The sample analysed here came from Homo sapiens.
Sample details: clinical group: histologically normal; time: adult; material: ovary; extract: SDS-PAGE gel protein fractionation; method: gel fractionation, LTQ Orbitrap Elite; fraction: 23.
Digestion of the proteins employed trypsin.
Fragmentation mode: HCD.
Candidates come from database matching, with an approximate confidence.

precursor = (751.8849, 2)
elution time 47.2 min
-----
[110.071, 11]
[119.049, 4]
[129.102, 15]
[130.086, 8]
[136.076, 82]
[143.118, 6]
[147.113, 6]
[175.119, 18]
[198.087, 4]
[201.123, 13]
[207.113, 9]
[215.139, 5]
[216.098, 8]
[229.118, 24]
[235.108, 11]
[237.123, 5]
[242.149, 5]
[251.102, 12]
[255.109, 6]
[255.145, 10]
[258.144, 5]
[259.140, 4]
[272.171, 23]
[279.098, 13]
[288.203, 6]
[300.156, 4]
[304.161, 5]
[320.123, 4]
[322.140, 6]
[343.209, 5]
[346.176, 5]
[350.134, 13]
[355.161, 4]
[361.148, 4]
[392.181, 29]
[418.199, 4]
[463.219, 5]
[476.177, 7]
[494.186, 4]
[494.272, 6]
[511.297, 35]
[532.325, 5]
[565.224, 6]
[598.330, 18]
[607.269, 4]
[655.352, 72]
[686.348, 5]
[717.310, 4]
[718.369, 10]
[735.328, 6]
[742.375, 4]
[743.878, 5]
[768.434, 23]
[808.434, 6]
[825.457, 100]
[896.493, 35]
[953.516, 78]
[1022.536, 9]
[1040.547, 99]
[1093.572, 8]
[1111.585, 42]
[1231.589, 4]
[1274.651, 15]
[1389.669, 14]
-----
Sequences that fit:
* IDYASGAGLGSPAAPR (99%)
PTMs: none
Calculated mass: 1501.7525 Da
Mass error: +1.8 ppm
Share of listed intensity explained: 85%
From protein: Uncharacterized protein C20orf144 (C20orf144, Q9BQM9)
Organism: Homo sapiens
Residues the ladder does not order: P12-A13
Fragment ions:
175.12 y(1)
272.17 y(2)
343.21 y(3)
511.30 y(5)
598.33 y(6)
655.35 y(7)
768.43 y(8)
825.46 y(9)
896.49 y(10)
953.52 y(11)
1040.55 y(12)
1111.59 y(13)
1274.65 y(14)
1389.67 y(15)
229.12 b(2)
392.18 b(3)
463.22 b(4)
607.27 b(6)
735.33 b(8)
1231.59 b(14)
255.15 y(2)-NH3
494.27 y(5)-NH3
808.43 y(9)-NH3
1022.54 y(12)-H2O
1093.57 y(13)-H2O
201.12 a(2)
198.09 int. ASG-H2O
207.11 int. YA-CO
216.10 int. ASG
235.11 int. YA
242.15 int. AGL
251.10 int. DY-CO
258.14 int. LGS
279.10 int. DY
322.14 int. YAS
350.13 int. DYA
136.08 immonium Y